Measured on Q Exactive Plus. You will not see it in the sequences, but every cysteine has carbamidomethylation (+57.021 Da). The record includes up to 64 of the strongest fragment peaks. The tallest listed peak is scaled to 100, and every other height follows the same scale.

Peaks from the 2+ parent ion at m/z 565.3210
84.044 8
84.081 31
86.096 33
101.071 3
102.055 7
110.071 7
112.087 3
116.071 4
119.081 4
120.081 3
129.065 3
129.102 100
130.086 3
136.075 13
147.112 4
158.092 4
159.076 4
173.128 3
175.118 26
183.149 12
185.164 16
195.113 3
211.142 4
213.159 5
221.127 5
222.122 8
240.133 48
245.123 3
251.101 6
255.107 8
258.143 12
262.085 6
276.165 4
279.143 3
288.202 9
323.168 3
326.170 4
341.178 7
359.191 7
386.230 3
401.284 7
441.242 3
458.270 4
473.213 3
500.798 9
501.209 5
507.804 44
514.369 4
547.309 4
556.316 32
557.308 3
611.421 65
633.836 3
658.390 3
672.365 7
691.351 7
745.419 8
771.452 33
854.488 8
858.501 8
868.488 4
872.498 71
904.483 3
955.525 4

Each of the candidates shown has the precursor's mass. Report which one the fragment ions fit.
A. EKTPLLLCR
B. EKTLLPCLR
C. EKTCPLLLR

C, peptide EKTCPLLLR.

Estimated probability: 0.99
Annotated peaks:
84.044,imm(E-H2O)
84.081,imm(K-NH3)
86.096,imm(L/I)
102.055,a1
112.087,imm(R-NH3)
158.092,y1-NH3
175.118,y1
183.149,int PL-CO
211.142,int PL
240.133,b2-H2O
258.143,b2
262.085,int TC
288.202,y2
341.178,b3-H2O
359.191,b3
386.230,y6^2+
401.284,y3
500.798,y8^2+
501.209,b4-H2O
514.369,y4
556.316,precursor-H2O^2+
611.421,y5
771.452,y6
854.488,y7-H2O
872.498,y7
955.525,b8